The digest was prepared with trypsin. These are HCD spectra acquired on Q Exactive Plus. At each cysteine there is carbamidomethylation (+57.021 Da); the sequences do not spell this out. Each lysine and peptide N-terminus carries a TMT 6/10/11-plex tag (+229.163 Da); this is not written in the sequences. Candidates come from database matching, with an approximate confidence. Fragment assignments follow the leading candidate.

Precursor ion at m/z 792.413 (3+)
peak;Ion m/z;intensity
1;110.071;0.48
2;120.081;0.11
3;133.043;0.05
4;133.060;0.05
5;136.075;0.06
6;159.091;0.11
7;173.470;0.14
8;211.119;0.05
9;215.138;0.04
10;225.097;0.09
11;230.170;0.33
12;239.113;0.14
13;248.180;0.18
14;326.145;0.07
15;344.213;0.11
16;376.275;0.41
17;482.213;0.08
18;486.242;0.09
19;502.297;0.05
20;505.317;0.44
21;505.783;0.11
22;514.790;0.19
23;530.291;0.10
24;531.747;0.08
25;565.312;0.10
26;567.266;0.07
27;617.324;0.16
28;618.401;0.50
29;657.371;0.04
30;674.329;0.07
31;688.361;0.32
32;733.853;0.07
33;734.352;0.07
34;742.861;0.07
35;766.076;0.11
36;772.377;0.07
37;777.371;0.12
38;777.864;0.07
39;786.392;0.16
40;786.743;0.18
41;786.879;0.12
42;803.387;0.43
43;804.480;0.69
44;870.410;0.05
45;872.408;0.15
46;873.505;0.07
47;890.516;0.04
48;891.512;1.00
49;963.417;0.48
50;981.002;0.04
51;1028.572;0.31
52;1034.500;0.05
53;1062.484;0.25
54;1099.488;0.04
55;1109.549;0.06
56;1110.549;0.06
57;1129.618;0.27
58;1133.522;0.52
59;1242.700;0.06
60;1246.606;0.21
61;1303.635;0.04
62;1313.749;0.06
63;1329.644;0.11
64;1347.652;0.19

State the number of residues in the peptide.
It has 16 residues.

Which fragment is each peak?
* 110.071 = Imm-H
* 133.043 = Imm-C(cam)
* 159.091 = Imm-W
* 211.119 = int. TH-CO
* 215.138 = int. IT
* 225.097 = int. HS
* 230.170 = whole tag
* 239.113 = int. TH
* 326.145 = int. THS
* 344.213 = b1
* 376.275 = y1
* 502.297 = a2
* 505.317 = y2
* 505.783 = y6-H2O^2+
* 514.790 = y6^2+
* 530.291 = b2
* 565.312 = y7^2+
* 617.324 = b3
* 618.401 = y3
* 657.371 = y9^2+
* 688.361 = b4
* 733.853 = b11-H2O^2+
* 734.352 = b11-NH3^2+
* 742.861 = b11^2+
* 777.371 = b12-H2O^2+
* 777.864 = b12-NH3^2+
* 786.743 = p-NH3^3+
* 803.387 = b5
* 804.480 = y4
* 870.410 = b13-H2O^2+
* 873.505 = y5-H2O
* 891.512 = y5
* 963.417 = b6
* 1028.572 = y6
* 1062.484 = b7
* 1129.618 = y7
* 1133.522 = b8
* 1242.700 = y8
* 1246.606 = b9
* 1313.749 = y9
* 1329.644 = b10-H2O
* 1347.652 = b10

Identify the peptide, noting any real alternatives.
NWSAN[Deamidated]CVAITHSWLEK
Match confidence: secure

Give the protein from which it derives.
methionine--tRNA ligase (CTHT_0026690, G0S6M0, Chaetomium thermophilum), residues 238 to 253.

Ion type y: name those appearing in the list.
y1, y2, y3, y4, y5, y6, y7, y8 and y9.

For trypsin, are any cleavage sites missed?
None present.